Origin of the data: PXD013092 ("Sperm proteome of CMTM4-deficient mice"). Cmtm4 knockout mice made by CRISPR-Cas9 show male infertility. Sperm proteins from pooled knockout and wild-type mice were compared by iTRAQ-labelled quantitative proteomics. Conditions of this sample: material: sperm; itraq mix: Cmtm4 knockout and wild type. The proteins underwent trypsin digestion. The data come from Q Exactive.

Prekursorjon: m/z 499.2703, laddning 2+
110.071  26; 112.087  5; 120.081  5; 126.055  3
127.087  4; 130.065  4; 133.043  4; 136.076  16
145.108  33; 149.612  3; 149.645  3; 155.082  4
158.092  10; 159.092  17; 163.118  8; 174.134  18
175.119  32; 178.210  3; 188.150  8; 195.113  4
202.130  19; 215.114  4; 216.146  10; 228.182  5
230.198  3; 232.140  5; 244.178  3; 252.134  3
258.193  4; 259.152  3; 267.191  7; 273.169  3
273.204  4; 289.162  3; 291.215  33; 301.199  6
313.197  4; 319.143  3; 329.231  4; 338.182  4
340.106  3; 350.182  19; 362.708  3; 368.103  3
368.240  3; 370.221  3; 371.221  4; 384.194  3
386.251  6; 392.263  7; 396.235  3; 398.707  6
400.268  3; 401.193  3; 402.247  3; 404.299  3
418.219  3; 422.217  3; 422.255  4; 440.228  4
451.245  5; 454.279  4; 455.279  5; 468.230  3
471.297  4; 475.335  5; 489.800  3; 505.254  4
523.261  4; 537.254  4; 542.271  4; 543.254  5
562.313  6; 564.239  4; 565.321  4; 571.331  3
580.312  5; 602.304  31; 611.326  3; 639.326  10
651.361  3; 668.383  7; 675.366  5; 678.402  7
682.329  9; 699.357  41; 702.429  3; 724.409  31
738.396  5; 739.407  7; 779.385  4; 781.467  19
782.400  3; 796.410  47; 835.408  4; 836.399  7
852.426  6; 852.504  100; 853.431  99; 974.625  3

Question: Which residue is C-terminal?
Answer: R = arginine.

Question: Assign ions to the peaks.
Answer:
175.119 y(1) +R
232.140 y(2) +G
418.219 y(3) +W
505.254 y(4) +S
602.304 y(5) +P
699.357 y(6) +P
350.182 y(6) 2+
796.410 y(7) +P
398.707 y(7) 2+
202.130 b(1) +(itraq4)-G
396.235 b(3) +PP
158.092 y(1)-NH3
215.114 y(2)-NH3
401.193 y(3)-NH3
682.329 y(6)-NH3
779.385 y(7)-NH3
562.313 b(5)-H2O
174.134 a(1)
368.240 a(3)
112.087 immonium R-NH3
159.092 immonium W
145.108 intact tag

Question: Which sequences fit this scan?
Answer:
  (itraq4)-GPPPSWGR 0.99